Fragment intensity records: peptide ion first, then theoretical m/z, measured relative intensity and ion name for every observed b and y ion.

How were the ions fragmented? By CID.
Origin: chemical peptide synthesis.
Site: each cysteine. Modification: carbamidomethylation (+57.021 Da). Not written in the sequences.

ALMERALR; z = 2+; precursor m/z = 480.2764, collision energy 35
175.119,59 <y1>
185.128,17 <b2>
258.174,69 <y4++>
288.203,36 <y2>
316.169,5 <b3>
322.696,7 <y5++>
336.679,1 <b6++>
359.240,33 <y3>
388.216,17 <y6++>
393.221,3 <b7++>
444.758,27 <y7++>
445.212,27 <b4>
515.341,10 <y4>
601.313,16 <b5>
644.384,9 <y5>
672.350,26 <b6>
775.424,11 <y6>
785.434,100 <b7>
888.508,1 <y7>

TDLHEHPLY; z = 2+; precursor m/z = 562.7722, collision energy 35
182.081,3 <y1>
217.082,3 <b2>
234.116,1 <b4++>
265.142,1 <y4++>
295.165,4 <y2>
298.637,1 <b5++>
329.663,1 <y5++>
330.166,1 <b3>
367.167,1 <b6++>
392.218,41 <y3>
398.193,5 <y6++>
415.693,21 <b7++>
454.735,47 <y7++>
467.225,9 <b4>
472.235,100 <b8++>
512.248,4 <y8++>
529.277,3 <y4>
596.267,8 <b5>
658.320,9 <y5>
733.326,64 <b6>
795.378,11 <y6>
830.379,3 <b7>
908.462,4 <y7>
943.463,6 <b8>
1023.489,1 <y8>

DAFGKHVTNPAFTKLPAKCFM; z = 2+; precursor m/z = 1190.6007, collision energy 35
334.140,1 <b3>
391.161,2 <b4>
457.157,8 <y3>
519.256,1 <b5>
534.267,1 <b10++>
585.252,13 <y4>
643.320,1 <b12++>
656.289,5 <y5>
656.315,5 <b6>
657.341,1 <y11++>
693.844,1 <b13++>
705.867,1 <y12++>
753.342,82 <y6>
755.383,27 <b7>
757.891,3 <b14++>
813.413,1 <y14++>
814.433,10 <b15++>
856.431,14 <b8>
862.947,3 <y15++>
862.960,3 <b16++>
866.426,35 <y7>
898.478,8 <b17++>
931.476,23 <y16++>
962.526,29 <b18++>
970.474,41 <b9>
994.521,13 <y8>
995.524,11 <y17++>
1024.034,22 <y18++>
1042.541,15 <b19++>
1067.527,3 <b10>
1095.569,25 <y9>
1097.569,15 <y19++>
1116.075,55 <b20++>
1133.087,100 <y20++>
1138.564,12 <b11>
1242.637,12 <y10>
1285.632,22 <b12>
1313.674,4 <y11>
1386.680,10 <b13>
1410.727,65 <y12>
1514.775,28 <b14>
1524.770,19 <y13>
1625.818,40 <y14>
1627.859,51 <b15>
1724.886,23 <y15>
1724.912,23 <b16>
1795.949,9 <b17>
1861.945,28 <y16>
1924.044,2 <b18>
1990.040,1 <y17>

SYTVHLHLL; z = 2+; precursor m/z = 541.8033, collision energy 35
245.186,11 <y2>
248.168,1 <y4++>
251.103,17 <b2>
294.642,1 <b5++>
316.698,6 <y5++>
351.184,3 <b6++>
352.150,10 <b3>
366.232,3 <y6++>
382.245,13 <y3>
416.756,27 <y7++>
419.714,30 <b7++>
451.219,2 <b4>
476.256,100 <b8++>
495.329,16 <y4>
498.287,8 <y8++>
588.278,13 <b5>
632.388,34 <y5>
701.362,13 <b6>
731.456,18 <y6>
832.504,35 <y7>
838.421,30 <b7>
951.505,3 <b8>
995.567,1 <y8>

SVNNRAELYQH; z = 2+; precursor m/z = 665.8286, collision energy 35
284.135,5 <y2>
301.151,1 <b3>
321.670,1 <b6++>
380.685,1 <y6++>
386.191,1 <b7++>
415.194,1 <b4>
442.733,2 <b8++>
447.199,17 <y3>
458.735,1 <y7++>
515.757,4 <y8++>
524.265,4 <b9++>
560.283,19 <y4>
571.295,7 <b5>
572.778,15 <y9++>
588.294,3 <b10++>
622.313,1 <y10++>
642.332,13 <b6>
689.325,3 <y5>
760.362,5 <y6>
771.374,35 <b7>
884.458,48 <b8>
916.464,2 <y7>
1030.506,3 <y8>
1047.522,49 <b9>
1144.549,3 <y9>
1175.580,100 <b10>

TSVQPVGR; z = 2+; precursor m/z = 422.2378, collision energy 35
175.119,11 <y1>
189.087,14 <b2>
232.140,10 <y2>
278.664,4 <y5++>
288.155,17 <b3>
328.198,46 <y6++>
331.209,6 <y3>
416.214,51 <b4>
428.262,100 <y4>
513.267,3 <b5>
556.320,57 <y5>
612.335,6 <b6>
655.389,27 <y6>
669.357,2 <b7>
742.421,2 <y7>

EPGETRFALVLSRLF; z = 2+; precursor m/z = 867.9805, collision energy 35
279.170,1 <y2>
284.124,1 <b3>
409.196,1 <b7++>
413.167,1 <b4>
424.274,1 <y7++>
435.271,1 <y3>
501.256,1 <b9++>
514.214,1 <b5>
522.303,1 <y4>
533.326,1 <y9++>
550.790,1 <b10++>
607.332,1 <b11++>
611.377,1 <y10++>
635.388,2 <y5>
650.848,1 <b12++>
661.901,16 <y11++>
670.315,1 <b6>
726.422,1 <y12++>
728.899,5 <b13++>
734.456,2 <y6>
754.933,4 <y13++>
785.441,5 <b14++>
803.459,100 <y14++>
817.384,1 <b7>
847.540,2 <y7>
888.421,1 <b8>
918.577,1 <y8>
1001.505,1 <b9>
1065.646,3 <y9>
1100.573,1 <b10>
1213.658,1 <b11>
1221.747,1 <y10>
1300.690,1 <b12>
1322.794,1 <y11>
1456.791,1 <b13>
1508.858,1 <y13>

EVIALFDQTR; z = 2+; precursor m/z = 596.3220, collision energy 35
175.119,1 <y1>
229.118,8 <b2>
276.167,6 <y2>
342.202,9 <b3>
390.206,2 <y6++>
404.225,7 <y3>
413.239,17 <b4>
425.725,2 <y7++>
482.267,22 <y8++>
519.252,38 <y4>
526.324,22 <b5>
531.801,1 <y9++>
666.321,100 <y5>
673.392,9 <b6>
779.405,37 <y6>
788.419,2 <b7>
850.442,31 <y7>
916.477,3 <b8>
963.526,14 <y8>
1017.525,2 <b9>
1062.594,1 <y9>

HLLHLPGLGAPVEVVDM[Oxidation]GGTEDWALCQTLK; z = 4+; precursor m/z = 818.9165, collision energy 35
245.155,1 <y4++>
251.150,1 <b2>
256.822,1 <b7+++>
260.197,5 <y2>
294.517,1 <b8+++>
325.171,2 <y5++>
337.203,1 <b10+++>
356.219,4 <b6++>
361.245,13 <y3>
364.234,2 <b3>
369.554,1 <b11+++>
402.577,2 <b12+++>
417.231,6 <y7++>
441.271,8 <b8++>
469.782,17 <b9++>
489.303,17 <y4>
501.293,8 <b4>
505.301,74 <b10++>
510.271,9 <y8++>
511.636,3 <b15+++>
549.979,3 <b16+++>
553.827,5 <b11++>
567.784,8 <y9++>
598.991,12 <b17+++>
614.377,29 <b5>
617.998,7 <b18+++>
632.306,15 <y10++>
637.005,16 <b19+++>
649.334,74 <y5>
667.883,17 <b13++>
670.687,26 <b20+++>
682.829,21 <y11++>
711.340,8 <y12++>
711.430,8 <b6>
713.702,4 <b21+++>
717.417,78 <b14++>
739.851,10 <y13++>
752.044,24 <b22+++>
762.418,75 <y6>
766.951,52 <b15++>
768.452,10 <b7>
813.369,2 <y14++>
824.464,1 <b16++>
833.455,39 <y7>
837.749,59 <b24+++>
870.882,21 <y15++>
875.444,45 <b25+++>
881.536,33 <b8>
897.982,27 <b17++>
920.416,7 <y16++>
926.493,40 <b18++>
928.788,9 <b26+++>
938.557,13 <b9>
970.477,8 <y27+++>
971.474,34 <b27+++>
1005.527,100 <b20++>
1009.594,63 <b10>
1019.534,26 <y8>
1034.472,29 <y18++>
1042.851,61 <b29+++>
1045.867,11 <y29+++>
1070.049,20 <b21++>
1084.006,3 <y19++>
1106.647,27 <b11>
1127.562,53 <b22++>
1134.561,25 <y9>
1168.051,2 <y21++>
1205.715,3 <b12>
1220.602,17 <b23++>
1256.120,71 <b24++>
1263.604,10 <y10>
1281.614,1 <y24++>
1312.662,8 <b25++>
1364.651,3 <y11>
1392.678,2 <b26++>
1421.673,3 <y12>
1433.826,4 <b14>
1456.707,1 <b27++>
1478.694,1 <y13>
1507.231,3 <b28++>
1532.895,1 <b15>
1647.922,1 <b16>

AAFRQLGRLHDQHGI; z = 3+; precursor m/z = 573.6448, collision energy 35
189.123,1 <y2>
223.629,1 <b4++>
285.138,1 <y5++>
290.150,1 <b3>
326.182,4 <y3>
344.200,1 <b6++>
353.667,1 <y6++>
410.209,1 <y7++>
446.251,1 <b4>
450.762,4 <b8++>
454.241,5 <y4>
488.260,1 <y8++>
569.268,1 <y5>
575.833,1 <b10++>
633.347,100 <b11++>
637.342,1 <y11++>
687.394,1 <b6>
697.376,23 <b12++>
706.327,1 <y6>
744.415,1 <b7>
765.905,20 <b13++>
788.926,1 <y13++>
794.416,4 <b14++>
819.411,1 <y7>
824.445,1 <y14++>
900.516,1 <b8>
975.512,1 <y8>
1013.600,1 <b9>
1032.533,1 <y9>
1150.659,1 <b10>
1265.686,1 <b11>

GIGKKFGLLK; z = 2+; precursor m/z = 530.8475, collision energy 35
171.113,5 <b2>
228.134,3 <b3>
260.197,16 <y2>
289.189,1 <y5++>
316.200,1 <b6++>
344.711,1 <b7++>
353.237,1 <y6++>
356.229,3 <b4>
373.281,4 <y3>
401.253,1 <b8++>
417.284,7 <y7++>
430.302,11 <y4>
445.795,100 <y8++>
457.795,7 <b9++>
484.324,7 <b5>
502.337,27 <y9++>
577.371,29 <y5>
631.393,11 <b6>
688.414,5 <b7>
705.466,47 <y6>
801.498,20 <b8>
833.561,5 <y7>
890.582,32 <y8>
914.582,48 <b9>

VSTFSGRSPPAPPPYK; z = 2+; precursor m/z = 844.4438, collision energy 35
288.155,1 <b3>
310.176,1 <y2>
407.229,9 <y3>
433.742,1 <y8++>
435.224,1 <b4>
460.235,1 <b9++>
477.258,1 <y9++>
504.282,16 <y4>
508.762,1 <b10++>
522.256,1 <b5>
544.280,1 <b11++>
555.309,1 <y10++>
579.277,1 <b6>
592.807,4 <b12++>
601.334,59 <y5>
627.336,3 <y12++>
641.333,7 <b13++>
672.372,1 <y6>
689.859,3 <b14++>
700.870,3 <y13++>
735.378,7 <b7>
751.394,8 <y14++>
769.424,3 <y7>
771.391,5 <b15++>
794.910,5 <y15++>
822.410,17 <b8>
866.477,8 <y8>
919.463,1 <b9>
953.509,6 <y9>
1016.516,1 <b10>
1087.553,100 <b11>
1109.610,1 <y10>
1166.632,3 <y11>
1184.606,13 <b12>
1253.664,3 <y12>
1281.659,1 <b13>
1378.711,1 <b14>
1400.732,1 <y13>
1501.780,1 <y14>
1541.775,2 <b15>

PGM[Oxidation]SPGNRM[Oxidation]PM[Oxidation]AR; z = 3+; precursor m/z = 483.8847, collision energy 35
155.081,7 <b2>
175.119,1 <y1>
245.626,1 <y4++>
246.156,1 <y2>
302.117,10 <b3>
389.149,11 <b4>
393.191,1 <y3>
397.194,2 <y6++>
407.187,3 <b8++>
454.215,2 <y7++>
490.244,3 <y4>
529.231,1 <b10++>
531.253,31 <y9++>
543.223,22 <b6>
574.769,37 <y10++>
602.749,3 <b11++>
637.280,3 <y5>
638.268,4 <b12++>
648.286,48 <y11++>
657.266,1 <b7>
676.797,100 <y12++>
813.367,1 <b8>
960.403,1 <b9>

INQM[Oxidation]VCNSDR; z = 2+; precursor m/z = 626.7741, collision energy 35
228.134,6 <b2>
290.146,8 <y2>
326.129,1 <y5++>
356.193,14 <b3>
375.664,1 <y6++>
377.178,27 <y3>
491.221,42 <y4>
503.228,29 <b4>
513.211,97 <y8++>
570.232,67 <y9++>
602.297,54 <b5>
651.252,100 <y5>
750.320,66 <y6>
762.327,10 <b6>
876.370,12 <b7>
897.355,44 <y7>
963.402,6 <b8>
1025.414,34 <y8>
1078.429,18 <b9>
1139.457,6 <y9>